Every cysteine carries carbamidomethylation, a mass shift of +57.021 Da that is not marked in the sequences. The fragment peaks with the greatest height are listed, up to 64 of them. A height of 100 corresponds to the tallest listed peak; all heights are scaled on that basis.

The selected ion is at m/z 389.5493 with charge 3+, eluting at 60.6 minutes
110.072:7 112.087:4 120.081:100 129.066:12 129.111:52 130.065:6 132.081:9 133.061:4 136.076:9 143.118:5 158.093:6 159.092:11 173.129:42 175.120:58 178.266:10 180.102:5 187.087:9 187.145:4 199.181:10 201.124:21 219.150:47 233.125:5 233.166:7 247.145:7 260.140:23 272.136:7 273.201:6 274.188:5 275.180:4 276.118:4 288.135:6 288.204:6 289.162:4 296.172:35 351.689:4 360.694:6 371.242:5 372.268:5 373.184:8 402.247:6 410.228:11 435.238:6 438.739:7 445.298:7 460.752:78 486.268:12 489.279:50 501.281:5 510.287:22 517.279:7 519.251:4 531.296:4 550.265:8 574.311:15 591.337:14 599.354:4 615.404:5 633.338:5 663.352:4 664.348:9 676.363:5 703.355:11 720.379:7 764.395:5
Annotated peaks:
m/z 175.120: y1
m/z 591.337: y4
m/z 296.172: y4++
m/z 720.379: y5
m/z 360.694: y5++
m/z 410.228: y6++
m/z 460.752: y7++
m/z 510.287: y8++
m/z 247.145: b2
m/z 158.093: y1-NH3
m/z 574.311: y4-NH3
m/z 703.355: y5-NH3
m/z 351.689: y5-H2O++
m/z 501.281: y8-H2O++
m/z 219.150: a2
m/z 173.129: int VT-CO
m/z 201.124: int VT
m/z 112.087: imm R-NH3
m/z 120.081: imm F
m/z 136.076: imm Y
Best candidate: FVTVEPYRR
Confidence: confident, 99%
Modifications: none | Calculated monoisotopic mass: 1165.6244 Da | Explained intensity: 56% | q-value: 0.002 | Residues whose order the peaks leave open: P6-R8

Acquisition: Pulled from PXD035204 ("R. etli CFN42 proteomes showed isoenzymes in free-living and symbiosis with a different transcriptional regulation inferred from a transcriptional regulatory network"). Species: Rhizobium etli CFN 42. Conditions of this sample: strain: CFN42; material: free-living cells; setting: free-living culture; time: 6 h growth; medium: minimal medium with ammonium chloride and succinate. The peptides come from proteins digested with trypsin. The instrument in this experiment was LTQ; ions were fragmented by HCD.